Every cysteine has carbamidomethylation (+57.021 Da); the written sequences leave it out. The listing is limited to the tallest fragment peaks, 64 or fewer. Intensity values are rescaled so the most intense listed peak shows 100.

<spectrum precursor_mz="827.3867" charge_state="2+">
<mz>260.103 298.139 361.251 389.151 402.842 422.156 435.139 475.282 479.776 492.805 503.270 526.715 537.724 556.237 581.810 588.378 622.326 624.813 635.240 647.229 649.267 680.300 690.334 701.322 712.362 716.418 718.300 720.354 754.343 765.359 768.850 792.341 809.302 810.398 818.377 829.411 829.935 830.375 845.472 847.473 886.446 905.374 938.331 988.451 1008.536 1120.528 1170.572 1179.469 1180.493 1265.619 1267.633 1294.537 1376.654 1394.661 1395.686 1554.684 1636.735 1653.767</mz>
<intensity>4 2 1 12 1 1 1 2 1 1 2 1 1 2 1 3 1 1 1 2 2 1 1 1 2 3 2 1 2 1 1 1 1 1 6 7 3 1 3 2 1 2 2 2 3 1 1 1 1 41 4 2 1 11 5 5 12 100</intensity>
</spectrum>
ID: VCEPCYEQLNK(hib)K (90%)
Mods: hydroxyisobutyrylation on K11; Error: +3.0 ppm; Bond coverage: 10 of 11; Species: Mus musculus; Order not fixed by the main ion series: P4-C5
Explained peaks:
260.103  b2
361.251  y2
389.151  b3
475.282  y3
588.378  y4
624.813  y9-NH3^2
716.418  y5
754.343  b11^2
768.850  y11-H2O^2
809.302  b6
818.377  p-H2O^2
845.472  y6
938.331  b7
1008.536  y7
1179.469  b9
1265.619  y9
1376.654  y10-H2O
1394.661  y10
1554.684  y11
1653.767  p

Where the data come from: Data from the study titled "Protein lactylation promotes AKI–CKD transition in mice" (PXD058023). Organism: Mus musculus. Conditions of this sample: material: kidney. Enzyme: trypsin. Instrument used: timsTOF Pro. The peak lists were processed by MaxQuant, which moves fragments of known charge to their 1+ m/z.